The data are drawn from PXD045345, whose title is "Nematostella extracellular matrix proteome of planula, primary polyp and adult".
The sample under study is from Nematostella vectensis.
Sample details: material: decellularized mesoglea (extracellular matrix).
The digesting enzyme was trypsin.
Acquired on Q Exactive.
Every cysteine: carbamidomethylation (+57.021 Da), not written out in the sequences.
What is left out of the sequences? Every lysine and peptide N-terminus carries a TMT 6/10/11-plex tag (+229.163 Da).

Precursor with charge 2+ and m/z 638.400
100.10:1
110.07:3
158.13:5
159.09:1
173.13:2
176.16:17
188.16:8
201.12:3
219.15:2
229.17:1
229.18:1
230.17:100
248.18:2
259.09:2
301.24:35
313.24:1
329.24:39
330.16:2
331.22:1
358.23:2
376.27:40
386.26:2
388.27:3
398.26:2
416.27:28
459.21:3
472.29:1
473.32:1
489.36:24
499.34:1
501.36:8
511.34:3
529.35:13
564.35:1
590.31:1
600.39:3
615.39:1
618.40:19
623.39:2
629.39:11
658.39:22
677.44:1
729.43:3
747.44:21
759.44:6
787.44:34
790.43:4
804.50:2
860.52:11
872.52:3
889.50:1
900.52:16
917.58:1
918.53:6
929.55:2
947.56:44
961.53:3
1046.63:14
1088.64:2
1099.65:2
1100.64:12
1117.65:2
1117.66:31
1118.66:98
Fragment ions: 376.27 y1 +K; 489.36 y2 +I; 618.40 y3 +E; 747.44 y4 +E; 860.52 y5 +I; 947.56 y6 +S; 329.24 b1 +V; 416.27 b2 +S; 529.35 b3 +I; 658.39 b4 +E; 787.44 b5 +E; 900.52 b6 +I; 600.39 y3-H2O; 729.43 y4-H2O; 929.55 y6-H2O; 398.26 b2-H2O; 511.34 b3-H2O; 301.24 a1; 388.27 a2; 501.36 a3; 759.44 a5; 872.52 a6; 629.39 prec-H2O²⁺; 173.13 internal SI-CO; 201.12 internal SI; 259.09 internal EE; 330.16 internal SIE; 459.21 internal SIEE; 230.17 whole tag
Peptide: VSIEEIK
Estimated confidence: 0.99
PTMs: only the fixed ones
Formula: C52[13C]8H104N10[15N]2O17
Calculated mass: 1274.7851 Da
Explained intensity: 68%
Backbone bonds with an ion: 6 of 6
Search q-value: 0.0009
Protein's organism: Nematostella vectensis
Neutral mass: 1274.785 Da
Order taken from the database: none